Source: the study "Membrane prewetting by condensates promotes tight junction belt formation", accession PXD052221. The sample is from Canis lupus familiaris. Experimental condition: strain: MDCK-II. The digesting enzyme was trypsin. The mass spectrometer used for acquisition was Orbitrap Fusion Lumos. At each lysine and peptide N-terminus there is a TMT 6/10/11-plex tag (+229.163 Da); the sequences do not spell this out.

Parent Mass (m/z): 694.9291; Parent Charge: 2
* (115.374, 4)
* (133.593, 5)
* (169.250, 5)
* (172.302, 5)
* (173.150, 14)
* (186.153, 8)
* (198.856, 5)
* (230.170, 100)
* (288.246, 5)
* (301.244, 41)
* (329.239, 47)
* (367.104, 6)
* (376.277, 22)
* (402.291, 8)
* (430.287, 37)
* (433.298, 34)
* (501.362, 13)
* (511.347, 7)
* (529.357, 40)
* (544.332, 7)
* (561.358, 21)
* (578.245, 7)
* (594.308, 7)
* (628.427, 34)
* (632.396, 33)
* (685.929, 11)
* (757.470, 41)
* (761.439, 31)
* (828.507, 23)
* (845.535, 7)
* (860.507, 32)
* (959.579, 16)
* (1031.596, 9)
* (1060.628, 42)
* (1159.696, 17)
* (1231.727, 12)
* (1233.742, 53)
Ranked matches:
1. VTVVEAQGK - 99%
Share of listed intensity explained: 79%
Cleavages seen: 8 of 8
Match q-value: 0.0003
Protein: RILP-like protein 1 (RILPL1, A0A8P0T175)
Neutral mass: 1387.844 Da
Order not shown by the fragments: none
Labelled peaks:
* (115.374, 4) ?
* (133.593, 5) ?
* (169.250, 5) ?
* (172.302, 5) ?
* (173.150, 14) ?
* (186.153, 8) ?
* (198.856, 5) ?
* (230.170, 100) cleaved tag
* (288.246, 5) ?
* (301.244, 41) a1
* (329.239, 47) b1
* (367.104, 6) ?
* (376.277, 22) y1
* (402.291, 8) a2
* (430.287, 37) b2
* (433.298, 34) y2
* (501.362, 13) a3
* (511.347, 7) b3-H2O
* (529.357, 40) b3
* (544.332, 7) y3-NH3
* (561.358, 21) y3
* (578.245, 7) ?
* (594.308, 7) ?
* (628.427, 34) b4
* (632.396, 33) y4
* (685.929, 11) parent-H2O++
* (757.470, 41) b5
* (761.439, 31) y5
* (828.507, 23) b6
* (845.535, 7) ?
* (860.507, 32) y6
* (959.579, 16) y7
* (1031.596, 9) ?
* (1060.628, 42) y8
* (1159.696, 17) ?
* (1231.727, 12) ?
* (1233.742, 53) ?